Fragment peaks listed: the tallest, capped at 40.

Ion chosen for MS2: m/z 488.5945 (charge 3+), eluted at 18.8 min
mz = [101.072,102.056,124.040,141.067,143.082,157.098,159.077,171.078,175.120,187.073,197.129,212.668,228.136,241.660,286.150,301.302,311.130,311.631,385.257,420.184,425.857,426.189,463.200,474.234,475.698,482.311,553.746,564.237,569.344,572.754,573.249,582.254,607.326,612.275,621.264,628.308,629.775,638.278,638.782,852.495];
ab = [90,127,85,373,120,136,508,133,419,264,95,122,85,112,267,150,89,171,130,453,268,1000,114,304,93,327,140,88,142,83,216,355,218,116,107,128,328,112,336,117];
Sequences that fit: {"GSGSSHVPSVSPPIR": "highly likely"}
PTMs: none; Molecular formula: C62H102N20O21; Monoisotopic mass: 1462.7528 Da; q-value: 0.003; From protein: Basement membrane-specific heparan sulfate proteoglycan core protein (HSPG2, P98160); Protein positions: 2619-2633; Neutral mass: 1462.762 Da; Cleavage: one end was not made by the enzyme; Order not fixed by the main ion series: G1-V7, P8-V10, P13-I14
What each peak is: 175.120 -> y(1) | 385.257 -> y(3) | 482.311 -> y(4) | 241.660 -> y(4)^2 | 569.344 -> y(5) | 852.495 -> y(8) | 612.275 -> b(7)

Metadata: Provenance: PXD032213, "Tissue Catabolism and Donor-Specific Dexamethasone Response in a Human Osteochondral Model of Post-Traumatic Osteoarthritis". The origin of the sample is Homo sapiens. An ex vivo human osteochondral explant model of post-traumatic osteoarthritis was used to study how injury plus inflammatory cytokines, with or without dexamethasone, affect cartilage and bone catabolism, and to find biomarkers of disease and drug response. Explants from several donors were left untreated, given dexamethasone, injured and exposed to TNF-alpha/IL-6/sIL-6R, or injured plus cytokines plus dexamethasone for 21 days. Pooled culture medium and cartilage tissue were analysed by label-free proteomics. Sample conditions: material: explant culture medium; clinical group: normal (Collins grade 0-1); treatment: no treatment; time: pooled medium days 3-21; medium: low-glucose phenol red-free DMEM. Proteins were proteolysed with trypsin. The peptide ions were fragmented by HCD; the mass spectrometer was Q Exactive HF-X.